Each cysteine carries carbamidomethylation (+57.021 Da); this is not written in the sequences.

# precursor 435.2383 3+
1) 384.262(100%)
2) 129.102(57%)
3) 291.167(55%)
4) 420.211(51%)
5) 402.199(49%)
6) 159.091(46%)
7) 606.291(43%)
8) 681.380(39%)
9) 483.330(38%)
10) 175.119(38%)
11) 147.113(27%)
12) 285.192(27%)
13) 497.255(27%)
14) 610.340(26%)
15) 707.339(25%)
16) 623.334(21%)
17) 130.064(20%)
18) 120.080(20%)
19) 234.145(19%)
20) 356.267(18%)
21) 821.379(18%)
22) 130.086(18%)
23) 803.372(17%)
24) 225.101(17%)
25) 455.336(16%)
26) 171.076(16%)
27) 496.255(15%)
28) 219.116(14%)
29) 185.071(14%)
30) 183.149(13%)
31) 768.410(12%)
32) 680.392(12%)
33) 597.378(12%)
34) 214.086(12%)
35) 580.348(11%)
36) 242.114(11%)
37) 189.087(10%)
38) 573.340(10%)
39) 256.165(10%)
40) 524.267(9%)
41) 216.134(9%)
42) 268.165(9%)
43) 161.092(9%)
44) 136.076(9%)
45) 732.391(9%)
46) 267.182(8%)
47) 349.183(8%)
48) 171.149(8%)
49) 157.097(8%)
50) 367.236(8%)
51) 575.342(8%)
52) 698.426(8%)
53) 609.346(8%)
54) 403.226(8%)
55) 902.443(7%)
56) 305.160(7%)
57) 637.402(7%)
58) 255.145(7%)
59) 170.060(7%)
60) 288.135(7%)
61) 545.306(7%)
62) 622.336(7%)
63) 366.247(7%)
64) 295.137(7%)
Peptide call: KGVVVNTWEGSK (99%)
Modified residues: none
Chemical formula: C58H94N16O18
Theoretical neutral mass: 1302.6932 Da
Matched intensity: 61%
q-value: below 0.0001
Protein: Ribosomal protein RPL27 (TGRH88_068330, A0A7J6K221)
Position in protein: 22-33
Species: Toxoplasma gondii
Observed mass: 1302.693 Da
Order not shown by the fragments: K1-V3
What each peak is: 147.113 is y1, 234.145 is y2, 291.167 is y3, 420.211 is y4, 606.291 is y5, 707.339 is y6, 821.379 is y7, 285.192 is b3, 384.262 is b4, 483.330 is b5, 597.378 is b6, 698.426 is b7, 129.102 is y1-H2O, 130.086 is y1-NH3, 216.134 is y2-H2O, 402.199 is y4-H2O, 295.137 is y5-NH3++, 803.372 is y7-H2O, 902.443 is y8-H2O, 267.182 is b3-H2O, 268.165 is b3-NH3, 366.247 is b4-H2O, 367.236 is b4-NH3, 580.348 is b6-NH3, 356.267 is a4, 455.336 is a5, 157.097 is internal GV, 256.165 is internal GVV, 288.135 is internal TW, 159.091 is Imm-W

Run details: The sample material stems from Toxoplasma gondii ME49. Experimental condition: strain: ME49; extract: in-gel tryptic digest. Digestion protease: trypsin. What were the spectra measured on? Orbitrap Eclipse.